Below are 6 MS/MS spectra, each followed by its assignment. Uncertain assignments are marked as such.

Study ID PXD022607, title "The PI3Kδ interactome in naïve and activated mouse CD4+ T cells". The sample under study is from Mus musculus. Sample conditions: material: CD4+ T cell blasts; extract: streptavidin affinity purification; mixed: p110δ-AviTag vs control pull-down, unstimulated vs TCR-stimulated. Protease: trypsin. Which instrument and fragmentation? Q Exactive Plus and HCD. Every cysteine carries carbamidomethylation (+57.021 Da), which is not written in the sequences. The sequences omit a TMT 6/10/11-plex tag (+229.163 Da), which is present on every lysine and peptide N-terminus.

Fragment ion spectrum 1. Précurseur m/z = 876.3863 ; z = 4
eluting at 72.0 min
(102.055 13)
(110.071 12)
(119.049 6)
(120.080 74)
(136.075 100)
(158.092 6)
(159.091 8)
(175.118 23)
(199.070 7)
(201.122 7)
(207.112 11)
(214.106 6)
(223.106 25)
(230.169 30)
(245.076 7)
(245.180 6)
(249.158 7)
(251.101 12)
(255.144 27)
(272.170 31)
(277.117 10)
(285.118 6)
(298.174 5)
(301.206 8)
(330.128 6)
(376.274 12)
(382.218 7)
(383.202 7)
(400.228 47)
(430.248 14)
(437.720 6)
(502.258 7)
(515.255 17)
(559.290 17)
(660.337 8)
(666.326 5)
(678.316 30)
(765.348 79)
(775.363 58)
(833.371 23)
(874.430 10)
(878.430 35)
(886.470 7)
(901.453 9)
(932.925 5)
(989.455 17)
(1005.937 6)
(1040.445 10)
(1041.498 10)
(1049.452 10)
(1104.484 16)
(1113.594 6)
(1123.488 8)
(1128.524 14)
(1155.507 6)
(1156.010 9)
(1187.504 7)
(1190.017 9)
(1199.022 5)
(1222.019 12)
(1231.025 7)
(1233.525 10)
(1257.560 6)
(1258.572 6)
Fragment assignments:
- y1 +R, 175.118
- y2 +P, 272.170
- y3 +Q, 400.228
- y4 +D, 515.255
- y5 +Y, 678.316
- y6 +S, 765.348
- y7 +L, 878.430
- y8 +Y, 1041.498
- y9 +S, 1128.524
- y10 +E, 1257.560
- b1 +A, 301.206
- b2 +E, 430.248
- b3 +E, 559.290
- b4 +T, 660.337
- b5 +D, 775.363
- b6 +V, 874.430
- b7 +D, 989.455
- b8 +D, 1104.484
- b9 +E, 1233.525
- b12^2 +FER, 833.371
- b15^2 +PTM(ox), 1005.937
- b16^2 +S, 1049.452
- b18^2 +FE, 1187.504
- b19^2 +S, 1231.025
- y1-NH3, 158.092
- y2-NH3, 255.144
- y3-H2O, 382.218
- y3-NH3, 383.202
- b16-H2O^2, 1040.445
- b19-H2O^2, 1222.019
- int(LS), 201.122
- int(SY-CO), 223.106
- int(DE), 245.076
- int(SY), 251.101
- int(EF), 277.117
- int(DVD), 330.128
- Imm-E, 102.055
- Imm-F, 120.080
- Imm-Y, 136.075
- cleaved tag, 230.169
- y10 isotope, 1258.572
Proposed sequence: AEETDVDDEFERPTM(ox)SFESYLSYDQPR picked at isotope +1 - fairly high, 95%
Protein: Elongin-A (Eloa, Q8CB77) | Protein positions: 387-413 | Observed mass: 3501.516 Da (M+1 peak)

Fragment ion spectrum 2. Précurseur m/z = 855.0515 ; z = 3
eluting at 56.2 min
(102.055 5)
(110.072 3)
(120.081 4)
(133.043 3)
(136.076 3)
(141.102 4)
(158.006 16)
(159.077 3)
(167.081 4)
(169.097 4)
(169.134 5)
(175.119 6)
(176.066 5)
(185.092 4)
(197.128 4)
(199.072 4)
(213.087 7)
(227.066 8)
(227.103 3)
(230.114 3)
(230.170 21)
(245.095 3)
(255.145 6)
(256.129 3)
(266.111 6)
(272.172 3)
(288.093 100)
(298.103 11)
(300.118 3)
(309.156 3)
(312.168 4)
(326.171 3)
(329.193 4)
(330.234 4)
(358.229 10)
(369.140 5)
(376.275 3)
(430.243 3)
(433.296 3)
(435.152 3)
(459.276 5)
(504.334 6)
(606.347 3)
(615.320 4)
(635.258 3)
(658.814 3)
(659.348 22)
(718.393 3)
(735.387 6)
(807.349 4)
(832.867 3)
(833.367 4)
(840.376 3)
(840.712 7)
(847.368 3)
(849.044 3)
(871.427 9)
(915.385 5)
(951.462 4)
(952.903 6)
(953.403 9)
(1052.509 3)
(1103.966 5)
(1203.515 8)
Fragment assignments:
- y1 +R, 175.119
- y2 +P, 272.172
- y3 +G, 329.193
- y4 +T, 430.243
- y6 +TQ, 659.348
- y8 +PD, 871.427
- b1 +Q, 358.229
- b2 +T, 459.276
- b3 +F, 606.347
- b4 +E, 735.387
- b6 +SE, 951.462
- b7 +T, 1052.509
- y2-NH3, 255.145
- y3-NH3, 312.168
- a1, 330.234
- parent-H2O^3, 849.044
- int(TGP), 256.129
- Imm-E, 102.055
- Imm-F, 120.081
- Imm-C(cam), 133.043
- cleaved tag, 230.170
Proposed sequence: QTFESETLECSEPDTQTGPR + a sodium ion in place of a proton (+21.982 Da) (site open) - fairly high, 90%
Protein: Dedicator of cytokinesis protein 8 (Dock8, Q8C147) | Protein positions: 161-180 | Observed mass: 2562.133 Da

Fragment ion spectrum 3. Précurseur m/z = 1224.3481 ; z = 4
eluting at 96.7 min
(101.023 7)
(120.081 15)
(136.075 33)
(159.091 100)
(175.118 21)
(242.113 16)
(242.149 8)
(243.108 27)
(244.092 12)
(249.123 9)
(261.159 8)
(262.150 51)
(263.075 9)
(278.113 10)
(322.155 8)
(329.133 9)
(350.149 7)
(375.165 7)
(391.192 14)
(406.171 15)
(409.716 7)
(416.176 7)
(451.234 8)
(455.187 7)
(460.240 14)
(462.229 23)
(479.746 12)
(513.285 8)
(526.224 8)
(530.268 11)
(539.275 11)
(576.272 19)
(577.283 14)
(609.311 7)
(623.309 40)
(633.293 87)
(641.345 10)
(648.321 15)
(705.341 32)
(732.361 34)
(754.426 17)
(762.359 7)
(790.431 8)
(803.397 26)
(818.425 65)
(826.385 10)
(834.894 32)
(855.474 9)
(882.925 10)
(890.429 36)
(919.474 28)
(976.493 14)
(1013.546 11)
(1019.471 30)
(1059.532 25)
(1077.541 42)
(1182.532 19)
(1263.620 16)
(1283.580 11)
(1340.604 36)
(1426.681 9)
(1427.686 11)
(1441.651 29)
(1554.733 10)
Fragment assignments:
- y1 +R, 175.118
- y10, 1263.620
- y13^2 +CVL, 818.425
- y24-H2O^2, 1427.686
- Imm-F, 120.081
- Imm-Y, 136.075
- Imm-W, 159.091
Proposed sequence: AFLACMRSDTPAM(ox)LNPAN(deam)VPTHLMVLCCVLRYMVQWPGAR picked at isotope +1 - very low, 15% / AFLACMRSDTPAM(ox)LN(deam)PANVPTHLMVLCCVLRYMVQWPGAR picked at isotope +1 - very low, 10% / AFLACMRSDTPAMLNPANVPTHLMVLCCVLRYM(ox)VQWPGAR picked at isotope +2 - very low, 10% / AFLACMRSDTPAMLNPANVPTHLM(ox)VLCCVLRYMVQWPGAR picked at isotope +2 - very low, 5% / anything else - low, 60%
Observed mass: 4893.363 Da (M+1 peak)

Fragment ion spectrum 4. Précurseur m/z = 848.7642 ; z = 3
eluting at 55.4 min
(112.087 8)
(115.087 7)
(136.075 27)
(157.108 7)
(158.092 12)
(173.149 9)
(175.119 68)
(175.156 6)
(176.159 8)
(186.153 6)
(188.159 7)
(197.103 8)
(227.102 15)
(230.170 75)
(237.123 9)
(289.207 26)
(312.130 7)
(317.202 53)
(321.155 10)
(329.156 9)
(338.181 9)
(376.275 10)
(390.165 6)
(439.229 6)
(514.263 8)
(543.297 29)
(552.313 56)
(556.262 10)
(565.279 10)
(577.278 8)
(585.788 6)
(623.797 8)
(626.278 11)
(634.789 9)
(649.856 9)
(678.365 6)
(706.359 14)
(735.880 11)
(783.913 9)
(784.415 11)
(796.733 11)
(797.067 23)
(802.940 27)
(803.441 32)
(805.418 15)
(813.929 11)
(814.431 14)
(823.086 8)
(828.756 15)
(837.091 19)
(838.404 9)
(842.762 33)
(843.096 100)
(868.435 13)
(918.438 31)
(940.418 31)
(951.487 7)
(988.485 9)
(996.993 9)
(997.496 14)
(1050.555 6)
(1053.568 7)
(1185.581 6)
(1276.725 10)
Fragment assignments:
- y1 +R, 175.119
- y2 +Y, 338.181
- y3 +T, 439.229
- y4 +I, 552.313
- y7 +GND, 838.404
- y8 +I, 951.487
- y9 +V, 1050.555
- y11 +II, 1276.725
- y14^2 +GRD, 802.940
- b1 +S, 317.202
- b3 +PE, 543.297
- b4 +Y, 706.359
- b6 +PD(na), 940.418
- b8^2 +GR, 577.278
- b9^2 +D, 634.789
- b16^2, 996.993
- b19^2 +ITY, 1185.581
- y1-H2O, 157.108
- y1-NH3, 158.092
- y2-NH3, 321.155
- b9-NH3^2, 626.278
- b16-NH3^2, 988.485
- a1, 289.207
- a4, 678.365
- parent-H2O^3, 842.762
- parent-NH3^3, 843.096
- int(PE), 227.102
- int(GRD), 329.156
- int(PEY), 390.165
- Imm-R-NH3, 112.087
- Imm-Y, 136.075
- cleaved tag, 230.170
- y14^2 isotope, 803.441
- b16^2 isotope, 997.496
Proposed sequence: SPEYPDGRDIIVIGNDITYR and a sodium ion in place of a proton (+21.982 Da), position not fixed by the fragments - fairly high, 90%
Protein: Acetyl-CoA carboxylase 1 (Acaca, Q5SWU9) | Protein positions: 1667-1686 | Observed mass: 2543.271 Da

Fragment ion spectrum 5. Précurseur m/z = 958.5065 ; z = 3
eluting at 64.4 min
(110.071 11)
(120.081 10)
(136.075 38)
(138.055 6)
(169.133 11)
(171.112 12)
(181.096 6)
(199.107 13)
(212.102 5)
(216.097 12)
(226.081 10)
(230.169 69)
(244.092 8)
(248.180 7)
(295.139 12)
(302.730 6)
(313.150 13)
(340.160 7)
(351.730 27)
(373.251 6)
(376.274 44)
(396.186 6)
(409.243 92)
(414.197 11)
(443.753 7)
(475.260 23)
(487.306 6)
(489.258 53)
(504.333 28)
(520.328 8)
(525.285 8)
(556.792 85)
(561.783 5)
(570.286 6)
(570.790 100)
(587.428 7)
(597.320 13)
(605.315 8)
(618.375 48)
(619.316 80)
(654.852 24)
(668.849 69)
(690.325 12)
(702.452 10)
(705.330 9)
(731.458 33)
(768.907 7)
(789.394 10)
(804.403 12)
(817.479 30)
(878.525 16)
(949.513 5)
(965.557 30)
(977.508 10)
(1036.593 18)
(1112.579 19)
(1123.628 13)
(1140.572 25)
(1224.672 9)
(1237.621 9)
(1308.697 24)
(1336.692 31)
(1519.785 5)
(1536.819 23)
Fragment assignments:
- y1 +K, 376.274
- y2 +Q, 504.333
- y3 +N, 618.375
- y4 +L, 731.458
- y5 +F, 878.525
- y6 +S, 965.557
- y7 +A, 1036.593
- y8 +S, 1123.628
- y9 +T, 1224.672
- y12 +PTN, 1536.819
- y12^2, 768.907
- b1 +K, 587.428
- b2 +D, 702.452
- b2^2, 351.730
- b3 +D, 817.479
- b3^2, 409.243
- b4 +C, 977.508
- b4^2, 489.258
- b5 +Y, 1140.572
- b5^2, 570.790
- b6 +P, 1237.621
- b6^2, 619.316
- b7 +V, 1336.692
- b7^2, 668.849
- y2-NH3, 487.306
- y12-NH3, 1519.785
- b5-H2O^2, 561.783
- a4, 949.513
- a5, 1112.579
- a7, 1308.697
- int(PT-CO), 171.112
- int(PT-H2O), 181.096
- int(PT), 199.107
- int(TN), 216.097
- int(PTN-H2O), 295.139
- int(PTN), 313.150
- int(PTNT), 414.197
- Imm-F, 120.081
- Imm-Y, 136.075
- cleaved tag, 230.169
Proposed sequence: KDDCYPVPTNTSASFLNQK picked at isotope +1 - high, 99%
Protein: Tetratricopeptide repeat protein 14 (Ttc14, Q9CSP9) | Protein positions: 532-550 | Observed mass: 2872.498 Da (M+1 peak)

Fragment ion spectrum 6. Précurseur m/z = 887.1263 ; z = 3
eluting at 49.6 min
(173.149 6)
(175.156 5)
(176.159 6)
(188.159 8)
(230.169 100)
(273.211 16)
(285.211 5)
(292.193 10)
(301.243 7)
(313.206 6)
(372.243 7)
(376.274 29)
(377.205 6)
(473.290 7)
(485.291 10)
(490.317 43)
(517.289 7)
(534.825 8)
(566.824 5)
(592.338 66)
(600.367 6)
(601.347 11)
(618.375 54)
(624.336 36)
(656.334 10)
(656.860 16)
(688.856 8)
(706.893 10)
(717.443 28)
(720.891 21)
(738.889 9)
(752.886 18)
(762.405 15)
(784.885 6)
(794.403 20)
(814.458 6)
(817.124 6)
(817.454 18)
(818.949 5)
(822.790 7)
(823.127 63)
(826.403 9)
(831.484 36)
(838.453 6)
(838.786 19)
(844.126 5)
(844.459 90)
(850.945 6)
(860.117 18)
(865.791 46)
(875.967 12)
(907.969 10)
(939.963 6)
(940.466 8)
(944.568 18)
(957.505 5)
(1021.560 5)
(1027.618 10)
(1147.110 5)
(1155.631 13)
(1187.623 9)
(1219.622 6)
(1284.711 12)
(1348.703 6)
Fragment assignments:
- y1 +K, 376.274
- y2 +N, 490.317
- y3 +Q, 618.375
- y4 +V, 717.443
- y5 +N, 831.484
- y6 +L, 944.568
- y9 +EQM(ox), 1348.703
- b7^2, 656.334
- b9^2 +EQ, 784.885
- y2-NH3, 473.290
- y3-H2O, 600.367
- y3-NH3, 601.347
- y5-NH3, 814.458
- y9-CH4SO, 1284.711
- parent-CH4SO^3, 865.791
- cleaved tag, 230.169
Proposed sequence: M(diox)SMKEVDEQM(ox)LNVQNK - medium, 65% / MSM(diox)KEVDEQM(ox)LNVQNK - very low, 20%
Too few site-determining ions to place the modification firmly.
Observed mass: 2658.357 Da